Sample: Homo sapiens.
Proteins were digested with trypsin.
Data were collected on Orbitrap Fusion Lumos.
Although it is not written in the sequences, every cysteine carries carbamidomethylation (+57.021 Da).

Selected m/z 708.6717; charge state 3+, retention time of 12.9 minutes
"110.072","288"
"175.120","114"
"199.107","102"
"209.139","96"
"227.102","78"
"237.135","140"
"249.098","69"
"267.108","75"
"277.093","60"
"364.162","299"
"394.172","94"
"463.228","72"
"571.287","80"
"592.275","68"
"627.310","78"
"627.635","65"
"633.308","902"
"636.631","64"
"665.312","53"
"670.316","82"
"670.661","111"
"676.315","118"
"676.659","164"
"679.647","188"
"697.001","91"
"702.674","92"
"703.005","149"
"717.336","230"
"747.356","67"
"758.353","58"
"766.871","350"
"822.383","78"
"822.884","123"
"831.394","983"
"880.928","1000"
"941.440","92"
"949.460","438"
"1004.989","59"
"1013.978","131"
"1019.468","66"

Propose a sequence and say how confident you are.
PEHVEVYERTHGQSHYR (99%)

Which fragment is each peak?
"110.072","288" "H immonium"
"175.120","114" "y1"
"199.107","102" "a2"
"209.139","96" "int HV-CO"
"227.102","78" "b2"
"237.135","140" "int HV"
"249.098","69" "int EH-H2O"
"267.108","75" "int EH"
"277.093","60" "none"
"364.162","299" "b3"
"394.172","94" "none"
"463.228","72" "b4"
"571.287","80" "y9++"
"592.275","68" "b5"
"627.310","78" "none"
"627.635","65" "none"
"633.308","902" "y15+++"
"636.631","64" "none"
"665.312","53" "none"
"670.316","82" "none"
"670.661","111" "none"
"676.315","118" "none"
"676.659","164" "none"
"679.647","188" "none"
"697.001","91" "none"
"702.674","92" "parent-H2O+++"
"703.005","149" "parent-NH3+++"
"717.336","230" "y11++"
"747.356","67" "y6"
"758.353","58" "y12-NH3++"
"766.871","350" "y12++"
"822.383","78" "y13-H2O++"
"822.884","123" "y13-NH3++"
"831.394","983" "y13++"
"880.928","1000" "y14++"
"941.440","92" "none"
"949.460","438" "y15++"
"1004.989","59" "y16-H2O++"
"1013.978","131" "y16++"
"1019.468","66" "none"